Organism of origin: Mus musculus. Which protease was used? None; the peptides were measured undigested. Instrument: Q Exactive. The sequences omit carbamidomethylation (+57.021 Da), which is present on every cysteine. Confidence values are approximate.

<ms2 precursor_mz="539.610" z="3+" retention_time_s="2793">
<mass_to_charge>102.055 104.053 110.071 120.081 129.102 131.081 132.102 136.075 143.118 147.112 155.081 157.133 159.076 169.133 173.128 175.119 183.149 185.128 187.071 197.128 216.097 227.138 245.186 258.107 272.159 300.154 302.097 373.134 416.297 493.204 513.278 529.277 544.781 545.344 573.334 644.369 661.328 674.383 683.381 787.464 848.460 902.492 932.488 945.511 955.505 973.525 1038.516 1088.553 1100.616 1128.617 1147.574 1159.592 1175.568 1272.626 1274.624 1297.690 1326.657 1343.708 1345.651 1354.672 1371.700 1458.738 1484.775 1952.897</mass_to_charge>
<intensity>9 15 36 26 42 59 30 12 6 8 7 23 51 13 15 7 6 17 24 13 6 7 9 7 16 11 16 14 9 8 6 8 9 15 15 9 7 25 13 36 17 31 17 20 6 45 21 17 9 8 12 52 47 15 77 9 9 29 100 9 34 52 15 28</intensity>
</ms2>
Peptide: SALADADADLEERLK
Probability correct: 99%
Mods: none; Calculated monoisotopic mass: 1615.8053 Da; Explained intensity: 57%; Bond coverage: 12 of 14; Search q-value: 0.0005; From protein: Charged multivesicular body protein 2a (Chmp2a, Q9DB34); Protein's organism: Mus musculus; Measured neutral mass: 1615.808 Da; Stretches of unproven order: S1-A2, R13-L14
Peak annotations: E immonium at 102.055 | y1-H2O at 129.102 | a2 at 131.081 | y1 at 147.112 | AL-CO internal at 157.133 | b2 at 159.076 | AL internal at 185.128 | AD internal at 187.071 | ADA internal at 258.107 | b3 at 272.159 | LAD internal at 300.154 | DAD internal at 302.097 | ADAD internal at 373.134 | y3 at 416.297 | y9++ at 544.781 | y4 at 545.344 | y5 at 674.383 | y6 at 787.464 | y7 at 902.492 | y8 at 973.525 | y9 at 1088.553 | y10 at 1159.592 | y11 at 1274.624 | y12 at 1345.651 | y13 at 1458.738